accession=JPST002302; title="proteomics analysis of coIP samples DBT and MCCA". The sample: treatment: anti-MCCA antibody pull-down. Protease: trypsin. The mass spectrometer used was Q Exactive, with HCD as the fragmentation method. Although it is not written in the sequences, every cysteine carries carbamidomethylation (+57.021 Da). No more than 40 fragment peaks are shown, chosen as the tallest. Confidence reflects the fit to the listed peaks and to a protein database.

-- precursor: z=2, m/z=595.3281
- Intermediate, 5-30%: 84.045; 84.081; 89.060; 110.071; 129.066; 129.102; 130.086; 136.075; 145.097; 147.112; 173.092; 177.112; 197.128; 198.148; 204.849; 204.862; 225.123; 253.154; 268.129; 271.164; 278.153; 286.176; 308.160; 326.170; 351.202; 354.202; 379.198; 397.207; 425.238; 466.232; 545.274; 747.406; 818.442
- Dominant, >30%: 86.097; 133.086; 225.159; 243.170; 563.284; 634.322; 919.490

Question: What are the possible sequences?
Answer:
  EIVTLAPSTMK [confident]

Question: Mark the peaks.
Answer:
- immonium E-H2O, 84.045
- immonium K-NH3, 84.081
- immonium L/I, 86.097
- y1-H2O, 129.102
- y1-NH3, 130.086
- y1, 147.112
- b2-H2O, 225.123
- y2, 278.153
- int. TLA, 286.176
- y3, 379.198
- b4-H2O, 425.238
- y4, 466.232
- y5-H2O, 545.274
- y5, 563.284
- y6, 634.322
- y7, 747.406

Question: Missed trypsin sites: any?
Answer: Count: 0.

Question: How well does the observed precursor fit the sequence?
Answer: -0.6 ppm, based on a calculated m/z of 595.3285.

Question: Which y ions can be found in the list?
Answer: y1, y2, y3, y4, y5, y6 and y7.